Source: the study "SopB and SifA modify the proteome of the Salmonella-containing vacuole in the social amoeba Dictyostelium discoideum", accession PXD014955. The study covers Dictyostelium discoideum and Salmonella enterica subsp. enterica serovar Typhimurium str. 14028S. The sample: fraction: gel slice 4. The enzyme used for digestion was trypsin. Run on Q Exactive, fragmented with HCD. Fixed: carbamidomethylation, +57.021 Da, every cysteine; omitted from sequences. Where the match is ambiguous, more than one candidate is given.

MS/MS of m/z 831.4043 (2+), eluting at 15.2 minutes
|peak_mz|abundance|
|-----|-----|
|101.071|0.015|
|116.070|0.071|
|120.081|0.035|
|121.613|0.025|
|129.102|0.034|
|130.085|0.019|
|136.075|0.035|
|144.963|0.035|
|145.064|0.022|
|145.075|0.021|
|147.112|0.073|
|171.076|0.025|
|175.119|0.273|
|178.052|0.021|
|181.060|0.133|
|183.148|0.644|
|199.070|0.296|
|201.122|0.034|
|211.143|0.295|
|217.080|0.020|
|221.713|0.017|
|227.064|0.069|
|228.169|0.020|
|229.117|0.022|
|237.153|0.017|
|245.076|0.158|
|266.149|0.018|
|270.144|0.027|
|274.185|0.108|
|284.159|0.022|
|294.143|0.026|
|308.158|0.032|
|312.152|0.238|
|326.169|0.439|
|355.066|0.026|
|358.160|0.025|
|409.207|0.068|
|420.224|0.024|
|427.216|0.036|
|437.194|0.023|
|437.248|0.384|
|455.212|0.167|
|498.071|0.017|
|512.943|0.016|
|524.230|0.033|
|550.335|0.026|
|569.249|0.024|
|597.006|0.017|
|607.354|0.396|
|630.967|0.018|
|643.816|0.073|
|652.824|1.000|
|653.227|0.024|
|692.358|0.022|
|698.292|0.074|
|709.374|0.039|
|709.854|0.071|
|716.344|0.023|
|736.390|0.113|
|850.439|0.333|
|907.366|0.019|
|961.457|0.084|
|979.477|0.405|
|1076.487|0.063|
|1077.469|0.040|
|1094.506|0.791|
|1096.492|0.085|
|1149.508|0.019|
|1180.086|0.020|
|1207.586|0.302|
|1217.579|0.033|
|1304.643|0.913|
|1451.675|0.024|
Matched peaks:
- y1, 175.12
- y2, 274.19
- y3, 437.25
- y4, 550.34
- y5, 607.35
- y6, 736.39
- y7, 850.44
- y8, 979.48
- y9, 1094.51
- y10, 1207.59
- y11, 1304.64
- y11²⁺, 652.82
- y12²⁺, 709.37
- b2, 245.08
- b3, 358.16
- b4, 455.21
- y3-NH3, 420.22
- y9-H2O, 1076.49
- y11-H2O²⁺, 643.82
- b2-H2O, 227.06
- a2, 217.08
- a4, 427.22
- internal-IP-CO, 183.15
- internal-S(+27.99)I-CO, 201.12
- internal-IP, 211.14
- internal-S(+27.99)I, 229.12
- internal-S(+27.99)IP-H2O, 308.16
- internal-S(+27.99)IP, 326.17
- internal-PLDENE, 698.29
- Imm-Y, 136.08
First choice: ES(+27.99)IPLDENEGIYVR - 45%; alternatively (+27.99)-ESIPLDENEGIYVR - 45%
Measured neutral mass: 1660.794 Da